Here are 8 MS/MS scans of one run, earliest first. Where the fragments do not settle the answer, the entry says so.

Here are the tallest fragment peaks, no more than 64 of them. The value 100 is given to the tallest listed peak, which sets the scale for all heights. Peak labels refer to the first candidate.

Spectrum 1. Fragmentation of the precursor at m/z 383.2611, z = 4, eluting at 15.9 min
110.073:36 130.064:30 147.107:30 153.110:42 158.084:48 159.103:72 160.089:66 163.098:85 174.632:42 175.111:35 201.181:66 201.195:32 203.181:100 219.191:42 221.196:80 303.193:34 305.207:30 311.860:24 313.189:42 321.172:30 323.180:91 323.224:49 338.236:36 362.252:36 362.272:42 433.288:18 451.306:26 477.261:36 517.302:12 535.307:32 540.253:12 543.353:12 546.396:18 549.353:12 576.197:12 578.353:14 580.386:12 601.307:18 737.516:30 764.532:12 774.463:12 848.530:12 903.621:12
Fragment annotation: none made
Proposed peptides: none found
Precursor neutral mass: 1529.015 Da

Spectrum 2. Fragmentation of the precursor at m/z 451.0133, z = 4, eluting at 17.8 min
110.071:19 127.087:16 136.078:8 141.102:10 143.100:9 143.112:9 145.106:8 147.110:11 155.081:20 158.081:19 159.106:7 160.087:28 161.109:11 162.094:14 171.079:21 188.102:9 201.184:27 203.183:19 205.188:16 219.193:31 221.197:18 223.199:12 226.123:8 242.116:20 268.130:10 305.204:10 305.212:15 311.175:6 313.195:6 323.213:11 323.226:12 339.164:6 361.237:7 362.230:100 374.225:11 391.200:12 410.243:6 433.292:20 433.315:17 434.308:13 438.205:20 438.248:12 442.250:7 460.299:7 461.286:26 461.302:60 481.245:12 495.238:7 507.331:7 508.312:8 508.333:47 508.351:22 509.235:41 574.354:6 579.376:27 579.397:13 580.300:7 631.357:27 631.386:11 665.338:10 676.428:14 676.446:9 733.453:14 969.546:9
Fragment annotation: none made
Proposed peptides: not identified
Precursor neutral mass: 1800.024 Da

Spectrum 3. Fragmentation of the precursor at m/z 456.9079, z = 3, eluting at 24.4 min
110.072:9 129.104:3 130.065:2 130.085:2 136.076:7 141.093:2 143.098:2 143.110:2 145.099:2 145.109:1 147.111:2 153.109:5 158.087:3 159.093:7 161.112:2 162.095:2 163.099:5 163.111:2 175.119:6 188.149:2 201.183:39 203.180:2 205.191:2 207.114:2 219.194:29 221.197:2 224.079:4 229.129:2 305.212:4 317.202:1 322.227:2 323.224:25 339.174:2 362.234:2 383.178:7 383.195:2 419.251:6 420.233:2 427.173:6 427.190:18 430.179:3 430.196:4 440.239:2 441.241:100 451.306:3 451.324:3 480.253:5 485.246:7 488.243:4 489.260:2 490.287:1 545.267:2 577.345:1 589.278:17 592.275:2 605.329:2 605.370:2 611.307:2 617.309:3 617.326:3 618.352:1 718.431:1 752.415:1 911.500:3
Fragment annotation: y_1 +R = 175.119; y_4 +YAA = 480.253; y_5 +H = 617.309; b_1 +(+304.21)-N = 419.251; b_2 +W = 605.329; y_2-NH3 = 229.129; b_7-NH3²⁺ = 589.278; imm H = 110.072; imm Y = 136.076; imm W = 159.093; cleaved tag = 305.212
Proposed peptides: {"(+304.21)-NWFHYAAR": "75%"}
Precursor neutral mass: 1367.702 Da

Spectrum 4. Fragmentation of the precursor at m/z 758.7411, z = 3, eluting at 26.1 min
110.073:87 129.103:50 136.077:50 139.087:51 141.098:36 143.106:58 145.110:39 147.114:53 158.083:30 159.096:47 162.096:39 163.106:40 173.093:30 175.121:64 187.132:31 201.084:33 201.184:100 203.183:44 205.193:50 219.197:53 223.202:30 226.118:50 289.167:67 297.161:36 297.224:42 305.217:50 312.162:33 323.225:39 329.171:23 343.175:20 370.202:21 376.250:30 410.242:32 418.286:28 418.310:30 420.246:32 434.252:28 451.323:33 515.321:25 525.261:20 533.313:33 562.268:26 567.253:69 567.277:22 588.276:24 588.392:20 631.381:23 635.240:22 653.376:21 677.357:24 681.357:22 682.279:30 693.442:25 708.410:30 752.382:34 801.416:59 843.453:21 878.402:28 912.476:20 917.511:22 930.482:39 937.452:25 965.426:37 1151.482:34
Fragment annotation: none made
Proposed peptides: unassigned
Precursor neutral mass: 2273.201 Da

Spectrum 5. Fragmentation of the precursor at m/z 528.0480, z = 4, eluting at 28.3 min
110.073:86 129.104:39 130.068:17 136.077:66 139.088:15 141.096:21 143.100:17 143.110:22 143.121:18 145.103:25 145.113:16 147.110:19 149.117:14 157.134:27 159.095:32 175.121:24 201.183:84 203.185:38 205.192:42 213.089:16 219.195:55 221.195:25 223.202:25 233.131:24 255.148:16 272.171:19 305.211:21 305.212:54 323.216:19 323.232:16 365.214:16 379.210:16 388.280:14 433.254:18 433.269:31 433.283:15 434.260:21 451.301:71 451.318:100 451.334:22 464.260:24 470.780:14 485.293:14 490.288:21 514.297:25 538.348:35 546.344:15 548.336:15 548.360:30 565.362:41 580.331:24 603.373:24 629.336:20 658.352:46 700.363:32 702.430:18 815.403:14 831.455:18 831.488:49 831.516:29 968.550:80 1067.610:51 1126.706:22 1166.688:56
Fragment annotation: y_1 +K(+304.21) = 451.318; y_2 +S = 538.348; b_1 +(+304.21)-E = 434.260; b_3 +HS = 658.352; b_4²⁺ +V = 379.210; b_6²⁺ +LG = 464.260; y_7-H2O = 1067.610; imm H = 110.073; imm Y = 136.077; cleaved tag = 305.212
Proposed peptides: {"(+304.21)-EHSVLGPYVDGLSK(+304.21)": "90%"}
PTMs: an iTRAQ 8-plex tag on the N-terminus and an iTRAQ 8-plex tag on K14
Chemical formula: C81[13C]14H153N23[15N]2O28
Calculated monoisotopic mass: 2108.1727 Da
Bond coverage: 6 of 13
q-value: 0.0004
Taxon: Felis catus
Precursor neutral mass: 2108.163 Da

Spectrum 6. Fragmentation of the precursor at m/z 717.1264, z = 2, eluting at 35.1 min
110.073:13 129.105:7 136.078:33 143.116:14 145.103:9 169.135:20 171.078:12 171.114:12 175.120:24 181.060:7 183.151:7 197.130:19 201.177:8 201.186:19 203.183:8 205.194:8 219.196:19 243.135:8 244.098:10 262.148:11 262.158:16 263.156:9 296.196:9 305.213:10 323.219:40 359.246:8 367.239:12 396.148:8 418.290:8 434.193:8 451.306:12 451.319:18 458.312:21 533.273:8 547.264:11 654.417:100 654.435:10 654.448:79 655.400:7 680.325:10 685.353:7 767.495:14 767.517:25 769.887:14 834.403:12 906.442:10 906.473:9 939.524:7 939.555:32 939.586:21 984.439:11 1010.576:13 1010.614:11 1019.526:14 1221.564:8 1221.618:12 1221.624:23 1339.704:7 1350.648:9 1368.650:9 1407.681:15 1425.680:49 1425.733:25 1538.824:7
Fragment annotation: none made
Proposed peptides: no confident match
Precursor neutral mass: 1432.238 Da

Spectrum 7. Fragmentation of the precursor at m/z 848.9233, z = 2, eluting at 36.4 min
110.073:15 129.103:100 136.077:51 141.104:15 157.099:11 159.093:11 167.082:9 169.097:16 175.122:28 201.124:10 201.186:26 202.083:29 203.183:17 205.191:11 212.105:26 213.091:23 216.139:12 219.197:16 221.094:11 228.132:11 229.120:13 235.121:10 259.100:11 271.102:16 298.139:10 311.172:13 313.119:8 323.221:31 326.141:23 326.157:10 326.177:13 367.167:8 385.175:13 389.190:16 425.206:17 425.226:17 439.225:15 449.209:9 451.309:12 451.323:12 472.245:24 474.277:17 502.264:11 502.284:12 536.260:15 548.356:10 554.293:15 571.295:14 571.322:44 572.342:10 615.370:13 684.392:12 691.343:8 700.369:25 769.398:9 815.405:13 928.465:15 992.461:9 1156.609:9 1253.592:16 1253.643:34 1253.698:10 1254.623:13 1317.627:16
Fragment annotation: none made
Proposed peptides: none found
Precursor neutral mass: 1695.832 Da

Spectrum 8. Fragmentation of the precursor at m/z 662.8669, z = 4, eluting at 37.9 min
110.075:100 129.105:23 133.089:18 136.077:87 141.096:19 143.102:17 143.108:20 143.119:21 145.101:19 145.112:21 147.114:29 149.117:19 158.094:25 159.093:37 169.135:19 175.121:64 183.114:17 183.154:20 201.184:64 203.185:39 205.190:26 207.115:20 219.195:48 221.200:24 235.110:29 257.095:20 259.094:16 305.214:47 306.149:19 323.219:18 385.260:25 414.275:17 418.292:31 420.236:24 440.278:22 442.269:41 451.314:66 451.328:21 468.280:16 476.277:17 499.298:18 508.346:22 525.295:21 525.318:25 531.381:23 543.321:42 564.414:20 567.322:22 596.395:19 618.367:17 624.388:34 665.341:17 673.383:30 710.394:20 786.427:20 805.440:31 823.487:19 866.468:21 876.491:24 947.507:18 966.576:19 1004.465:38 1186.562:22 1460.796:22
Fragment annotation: y_1 +R = 175.121; y_3 +PL = 385.260; y_11²⁺ = 673.383; y_12 +D = 1460.796; b_1 +(+304.21)-H = 442.269; b_2 +T = 543.321; b_4 +VY = 805.440; b_5 +A = 876.491; b_6 +A = 947.507; y_1-NH3 = 158.094; y_8-NH3 = 966.576; y_13-NH3²⁺ = 786.427; b_2-H2O = 525.318; b_3-H2O = 624.388; a_1 = 414.275; imm Y = 136.077; cleaved tag = 305.214
Proposed peptides: {"(+304.21)-HTVYAALQDFSQVTLREPLR": "90%"}
PTMs: an iTRAQ 8-plex tag on the N-terminus
Chemical formula: C112[13C]7H190N33[15N]O34
Calculated monoisotopic mass: 2647.4389 Da
Bond coverage: 9 of 19
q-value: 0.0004
Taxon: Felis catus
Precursor neutral mass: 2647.438 Da

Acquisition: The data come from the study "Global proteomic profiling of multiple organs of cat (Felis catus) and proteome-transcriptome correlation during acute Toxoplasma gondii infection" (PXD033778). The sample originates from Felis catus. Conditions of this sample: time: 7 days post-infection. The proteins underwent trypsin digestion. Instrument | TripleTOF 5600.